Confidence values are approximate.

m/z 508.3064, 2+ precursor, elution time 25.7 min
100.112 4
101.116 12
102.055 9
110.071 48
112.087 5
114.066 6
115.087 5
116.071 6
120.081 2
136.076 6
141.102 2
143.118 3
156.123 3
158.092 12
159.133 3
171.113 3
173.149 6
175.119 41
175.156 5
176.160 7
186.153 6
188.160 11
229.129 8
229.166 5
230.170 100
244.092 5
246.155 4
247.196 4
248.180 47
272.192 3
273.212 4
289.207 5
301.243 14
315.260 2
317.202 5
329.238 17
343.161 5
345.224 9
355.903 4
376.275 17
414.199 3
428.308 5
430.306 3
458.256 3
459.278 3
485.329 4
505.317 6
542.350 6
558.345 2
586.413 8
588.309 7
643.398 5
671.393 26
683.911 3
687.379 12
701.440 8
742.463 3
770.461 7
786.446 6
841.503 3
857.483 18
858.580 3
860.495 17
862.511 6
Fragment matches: 175.119 y1 | 246.155 y2 | 345.224 y3 | 588.309 y6 | 687.379 y7 | 329.238 b1 | 428.308 b2 | 485.329 b3 | 542.350 b4 | 671.393 b5 | 770.461 b6 | 841.503 b7 | 158.092 y1-NH3 | 229.129 y2-NH3 | 301.243 a1 | 643.398 a5 | 742.463 a6 | 244.092 internal GGE | 343.161 internal VGGE | 102.055 immonium E | 112.087 immonium R-NH3 | 230.170 tag ion
Candidate peptides:
1. [TMT6plex]-VVGGEVAR: very high
Modifications: a TMT 6/10/11-plex tag on the N-terminus | Bonds covered: 7 of 7 | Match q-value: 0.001 | Protein: pancreatic elastase (tgm5l, I3JIE9) | Position in protein: 47-54 | Precursor neutral mass: 1014.598 Da

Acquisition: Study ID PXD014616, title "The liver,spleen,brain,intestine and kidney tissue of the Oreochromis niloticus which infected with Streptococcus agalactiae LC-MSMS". The biological material was derived from Oreochromis niloticus niloticus. Nile tilapia were infected with a virulent Streptococcus agalactiae strain (HN016) or its attenuated passage-derived strain (YM001), alongside uninfected controls, to study how the pathogen causes acute meningitis. Host tissues were analysed by TMT-labelled quantitative proteomics with high-pH peptide fractionation. Conditions of this sample: fraction: 10. enzyme=trypsin. Acquisition: HCD on Q Exactive.